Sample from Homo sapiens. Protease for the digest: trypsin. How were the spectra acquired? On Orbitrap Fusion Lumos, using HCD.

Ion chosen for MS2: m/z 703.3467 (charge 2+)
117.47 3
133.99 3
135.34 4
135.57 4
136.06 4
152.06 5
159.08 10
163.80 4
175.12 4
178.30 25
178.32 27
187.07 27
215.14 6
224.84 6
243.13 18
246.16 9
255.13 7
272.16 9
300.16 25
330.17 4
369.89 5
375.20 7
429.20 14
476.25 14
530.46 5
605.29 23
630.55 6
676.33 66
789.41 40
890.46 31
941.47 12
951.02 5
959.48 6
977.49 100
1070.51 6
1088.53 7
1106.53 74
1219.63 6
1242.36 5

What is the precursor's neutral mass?
Neutral mass: 1404.679 Da; formula: (m/z − 1.00728) × 2.

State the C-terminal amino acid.
Arginine (R)

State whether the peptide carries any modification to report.
Modifications to report: none.

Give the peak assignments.
175.12	y1 +R
246.16	y2 +A
375.20	y3 +E
476.25	y4 +T
605.29	y5 +E
676.33	y6 +A
789.41	y7 +L
890.46	y8 +T
977.49	y9 +S
1106.53	y10 +E
1219.63	y11 +L
187.07	b2 +DA
300.16	b3 +L
429.20	b4 +E
959.48	y9-H2O
1088.53	y10-H2O
159.08	a2
272.16	a3
215.14	TL internal
243.13	LE internal
330.17	LES internal

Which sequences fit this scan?
1) DALESTLAETEAR (0.99)

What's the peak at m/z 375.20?
The peak at m/z 375.20 comes from y3, that is, the last 3 residues (EAR), charge 1+.

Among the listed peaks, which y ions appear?
y1, y2, y3, y4, y5, y6, y7, y8, y9, y10 and y11.

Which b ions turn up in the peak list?
b2, b3 and b4.